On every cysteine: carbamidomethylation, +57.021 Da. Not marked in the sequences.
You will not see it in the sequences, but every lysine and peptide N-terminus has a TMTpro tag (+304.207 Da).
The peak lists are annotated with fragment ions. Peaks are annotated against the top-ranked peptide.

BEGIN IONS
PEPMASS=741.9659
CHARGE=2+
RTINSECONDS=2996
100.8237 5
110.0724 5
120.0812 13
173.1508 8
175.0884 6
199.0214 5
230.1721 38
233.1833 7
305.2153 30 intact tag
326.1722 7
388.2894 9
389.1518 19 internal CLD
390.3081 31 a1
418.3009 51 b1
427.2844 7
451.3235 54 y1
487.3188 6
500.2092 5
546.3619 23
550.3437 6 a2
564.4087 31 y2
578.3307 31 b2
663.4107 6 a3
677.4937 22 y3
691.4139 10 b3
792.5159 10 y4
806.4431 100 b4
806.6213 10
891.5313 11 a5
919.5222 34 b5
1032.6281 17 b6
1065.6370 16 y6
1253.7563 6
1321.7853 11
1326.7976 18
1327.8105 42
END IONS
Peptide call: ICLDILK
Match confidence: favoured, 65%
Could also be: LCLDLLK - outside chance, 30%
Leucine and isoleucine cannot be told apart here.

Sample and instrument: The analysed material came from Mus musculus. Conditions of this sample: material: medial prefrontal cortex. Proteins were digested with trypsin. The data come from Orbitrap Fusion Lumos.